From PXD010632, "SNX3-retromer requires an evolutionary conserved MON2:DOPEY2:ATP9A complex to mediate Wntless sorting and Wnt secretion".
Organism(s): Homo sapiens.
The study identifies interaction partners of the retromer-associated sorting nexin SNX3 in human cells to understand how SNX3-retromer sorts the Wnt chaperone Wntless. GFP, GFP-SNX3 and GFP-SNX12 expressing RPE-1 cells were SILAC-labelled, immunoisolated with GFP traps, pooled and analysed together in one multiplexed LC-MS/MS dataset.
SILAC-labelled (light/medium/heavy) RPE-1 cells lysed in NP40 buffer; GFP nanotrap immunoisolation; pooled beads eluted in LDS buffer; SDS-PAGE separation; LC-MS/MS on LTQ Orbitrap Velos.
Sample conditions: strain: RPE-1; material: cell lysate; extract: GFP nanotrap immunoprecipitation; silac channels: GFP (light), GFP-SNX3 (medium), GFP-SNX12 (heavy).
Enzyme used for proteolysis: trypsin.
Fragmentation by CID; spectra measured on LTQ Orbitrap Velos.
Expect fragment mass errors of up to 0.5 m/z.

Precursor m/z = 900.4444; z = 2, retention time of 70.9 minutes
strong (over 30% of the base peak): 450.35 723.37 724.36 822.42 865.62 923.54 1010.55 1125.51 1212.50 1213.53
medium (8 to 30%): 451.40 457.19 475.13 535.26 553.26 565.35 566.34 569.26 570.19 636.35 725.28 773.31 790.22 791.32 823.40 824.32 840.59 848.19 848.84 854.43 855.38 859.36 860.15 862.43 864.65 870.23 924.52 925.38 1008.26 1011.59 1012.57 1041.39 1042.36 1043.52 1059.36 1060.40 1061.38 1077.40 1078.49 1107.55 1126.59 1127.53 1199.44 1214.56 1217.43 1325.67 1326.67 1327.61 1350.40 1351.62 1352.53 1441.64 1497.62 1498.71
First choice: TSNGDLSDSTVSADPVVK(+8.01)
Confidence: very high, 99%
Modifications: a heavy SILAC label on K18; Elemental formula: C67[13C]6H122N18[15N]2O32; Error: +3.7 ppm; Explained intensity: 72%; Protein's organism: Homo sapiens; Residues whose order the peaks leave open: T1-N3, G4-D5, P15-K18
Assignments: 450.35 -> y4+; 451.40 -> y4+ isotope; 457.19 -> b5-H2O+; 475.13 -> b5+; 565.35 -> y5+; 566.34 -> y5+ isotope; 570.19 -> b6-H2O+; 636.35 -> y6+; 723.37 -> y7+; 724.36 -> y7+ isotope; 773.31 -> b8-NH3+; 790.22 -> b8+; 791.32 -> b8+ isotope; 822.42 -> y8+; 823.40 -> y8+ isotope; 859.36 -> b9-H2O+; 923.54 -> y9+; 924.52 -> y9+ isotope; 1010.55 -> y10+; 1011.59 -> y10+ isotope; 1059.36 -> b11-H2O+; 1077.40 -> b11+; 1107.55 -> y11-H2O+; 1125.51 -> y11+; 1126.59 -> y11+ isotope; 1212.50 -> y12+; 1213.53 -> y12+ isotope; 1217.43 -> b13-H2O+; 1325.67 -> y13+; 1326.67 -> y13+ isotope; 1350.40 -> b14+; 1497.62 -> y15+; 1498.71 -> y15+ isotope